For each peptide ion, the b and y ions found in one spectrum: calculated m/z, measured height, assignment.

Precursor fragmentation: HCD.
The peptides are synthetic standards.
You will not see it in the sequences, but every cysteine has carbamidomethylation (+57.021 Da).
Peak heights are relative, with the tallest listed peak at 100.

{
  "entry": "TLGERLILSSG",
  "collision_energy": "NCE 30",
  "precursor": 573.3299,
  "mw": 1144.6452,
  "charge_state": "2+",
  "mzs": [163.071, 215.139, 250.103, 272.160, 335.698, 363.187, 392.240, 448.782, 476.271, 492.298, 557.304, 670.388, 745.457, 783.472, 874.499, 896.556, 931.521, 983.588, 1044.605],
  "intensities": [62, 45, 34, 4, 3, 8, 9, 4, 1, 3, 7, 13, 5, 64, 3, 78, 100, 39, 3],
  "ion": ["y(2)", "b(2)", "y(3)", "b(3)", "b(6)++", "y(4)", "b(7)++", "b(8)++", "y(5)", "b(9)++", "b(5)", "b(6)", "y(7)", "b(7)", "y(8)", "b(8)", "y(9)", "b(9)", "y(10)"]
}

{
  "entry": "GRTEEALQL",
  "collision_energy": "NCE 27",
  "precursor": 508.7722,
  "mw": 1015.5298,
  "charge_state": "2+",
  "mzs": [132.102, 260.160, 322.654, 373.245, 379.196, 443.225, 444.220, 573.263, 644.300, 757.384, 885.442],
  "intensities": [13, 16, 12, 1, 20, 4, 3, 15, 100, 96, 29],
  "ion": ["y(1)", "y(2)", "b(6)++", "y(3)", "b(7)++", "b(8)++", "b(4)", "b(5)", "b(6)", "b(7)", "b(8)"]
}

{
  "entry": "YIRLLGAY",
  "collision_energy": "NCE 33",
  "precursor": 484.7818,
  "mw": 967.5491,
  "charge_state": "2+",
  "mzs": [182.081, 253.118, 277.155, 310.140, 433.256, 546.340, 659.424, 692.409, 716.445, 787.482],
  "intensities": [100, 13, 2, 2, 17, 12, 19, 25, 46, 57],
  "ion": ["y(1)", "y(2)", "b(2)", "y(3)", "b(3)", "b(4)", "b(5)", "y(6)", "b(6)", "b(7)"]
}

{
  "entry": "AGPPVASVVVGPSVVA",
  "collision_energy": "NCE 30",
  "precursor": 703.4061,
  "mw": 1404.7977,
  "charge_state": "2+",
  "mzs": [189.123, 226.119, 323.171, 422.240, 472.277, 493.277, 529.298, 580.309, 628.366, 679.377, 778.446, 877.514, 934.536, 1118.620, 1217.689],
  "intensities": [58, 11, 66, 100, 15, 48, 56, 23, 18, 45, 69, 78, 44, 17, 19],
  "ion": ["y(2)", "b(3)", "b(4)", "b(5)", "y(5)", "b(6)", "y(6)", "b(7)", "y(7)", "b(8)", "b(9)", "b(10)", "b(11)", "b(13)", "b(14)"]
}

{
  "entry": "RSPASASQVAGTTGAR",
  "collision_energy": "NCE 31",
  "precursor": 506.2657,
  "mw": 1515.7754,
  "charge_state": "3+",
  "mzs": [175.119, 244.140, 285.653, 303.178, 329.169, 393.199, 404.225, 412.230, 442.733, 499.262, 505.273, 506.762, 562.294, 570.299, 633.331, 657.331, 732.400, 785.390, 860.458, 884.458],
  "intensities": [3, 3, 6, 6, 11, 6, 9, 7, 8, 16, 10, 6, 74, 37, 100, 13, 31, 80, 4, 7],
  "ion": ["y(1)", "b(2)", "b(6)++", "y(3)", "b(7)++", "b(8)++", "y(4)", "b(4)", "b(9)++", "b(5)", "y(5)", "b(11)++", "y(6)", "b(6)", "y(7)", "b(7)", "y(8)", "b(8)", "y(9)", "b(9)"]
}

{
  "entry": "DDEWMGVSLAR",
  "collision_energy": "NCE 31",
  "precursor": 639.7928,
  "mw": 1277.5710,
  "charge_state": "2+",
  "mzs": [175.119, 231.061, 246.156, 359.240, 360.104, 446.272, 545.341, 546.183, 602.362, 677.224, 733.403, 734.245, 919.482, 1048.524],
  "intensities": [10, 30, 5, 5, 39, 29, 9, 12, 100, 3, 81, 2, 32, 4],
  "ion": ["y(1)", "b(2)", "y(2)", "y(3)", "b(3)", "y(4)", "y(5)", "b(4)", "y(6)", "b(5)", "y(7)", "b(6)", "y(8)", "y(9)"]
}

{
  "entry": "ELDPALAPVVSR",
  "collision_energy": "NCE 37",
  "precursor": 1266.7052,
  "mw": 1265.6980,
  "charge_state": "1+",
  "mzs": [175.119, 262.151, 358.161, 361.219, 526.251, 557.341, 628.378, 639.335, 710.372, 741.462, 909.552],
  "intensities": [7, 1, 2, 2, 4, 7, 4, 2, 3, 1, 100],
  "ion": ["y(1)", "y(2)", "b(3)", "y(3)", "b(5)", "y(5)", "y(6)", "b(6)", "b(7)", "y(7)", "y(9)"]
}

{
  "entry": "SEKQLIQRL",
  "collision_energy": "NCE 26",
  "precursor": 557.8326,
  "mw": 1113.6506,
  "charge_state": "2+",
  "mzs": [217.082, 288.203, 345.177, 416.262, 449.795, 473.235, 492.285, 514.317, 529.346, 586.320, 642.430, 699.404, 770.488, 898.583],
  "intensities": [11, 11, 11, 28, 100, 28, 28, 11, 44, 17, 67, 11, 94, 22],
  "ion": ["b(2)", "y(2)", "b(3)", "y(3)", "y(7)++", "b(4)", "b(8)++", "y(8)++", "y(4)", "b(5)", "y(5)", "b(6)", "y(6)", "y(7)"]
}

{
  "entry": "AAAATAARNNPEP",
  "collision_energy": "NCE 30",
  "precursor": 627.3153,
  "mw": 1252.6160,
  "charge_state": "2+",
  "mzs": [143.081, 214.119, 285.156, 386.203, 399.714, 456.209, 457.241, 684.379, 726.353, 797.390, 798.422, 868.427, 969.475, 1040.512, 1111.549],
  "intensities": [45, 82, 27, 18, 6, 12, 6, 18, 24, 70, 58, 67, 100, 27, 12],
  "ion": ["b(2)", "b(3)", "b(4)", "b(5)", "b(9)++", "y(4)", "b(6)", "b(8)", "y(6)", "y(7)", "b(9)", "y(8)", "y(9)", "y(10)", "y(11)"]
}